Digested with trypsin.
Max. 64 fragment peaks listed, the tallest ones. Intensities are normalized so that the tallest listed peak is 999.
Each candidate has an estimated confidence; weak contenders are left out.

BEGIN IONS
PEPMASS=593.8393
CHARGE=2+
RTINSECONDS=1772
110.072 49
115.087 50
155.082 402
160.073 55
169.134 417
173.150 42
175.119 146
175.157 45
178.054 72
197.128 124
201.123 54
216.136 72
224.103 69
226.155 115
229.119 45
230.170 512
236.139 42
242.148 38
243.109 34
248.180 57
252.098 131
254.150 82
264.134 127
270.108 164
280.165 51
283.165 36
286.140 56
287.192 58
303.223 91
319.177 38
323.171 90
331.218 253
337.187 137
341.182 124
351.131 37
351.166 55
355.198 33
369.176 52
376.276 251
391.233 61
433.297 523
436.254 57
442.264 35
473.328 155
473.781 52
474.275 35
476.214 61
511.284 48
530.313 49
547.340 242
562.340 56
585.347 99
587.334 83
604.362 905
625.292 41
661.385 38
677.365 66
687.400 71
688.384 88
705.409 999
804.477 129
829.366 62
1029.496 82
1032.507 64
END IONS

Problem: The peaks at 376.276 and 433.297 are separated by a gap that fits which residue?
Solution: The difference is 57.021, which corresponds to glycine (G), residue mass 57.021.

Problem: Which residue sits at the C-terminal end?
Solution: K, lysine.

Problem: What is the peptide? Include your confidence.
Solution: LDGPVTGNGK[TMT6plex], probability 90%

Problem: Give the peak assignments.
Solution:
ion	m/z
internal GP	155.082
internal PV-CO	169.134
internal PV	197.128
a2+	201.123
b2+	229.119
whole tag	230.170
internal GPV	254.150
internal DGP	270.108
b3+	286.140
internal GPVT	355.198
internal DGPV	369.176
y1+	376.276
y2+	433.297
y7-H2O++	442.264
y3-NH3+	530.313
y3+	547.340
y4-NH3+	587.334
y4+	604.362
y5-H2O+	687.400
y5-NH3+	688.384
y5+	705.409
y6+	804.477

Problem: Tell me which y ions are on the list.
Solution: y1, y2, y3, y4, y5 and y6.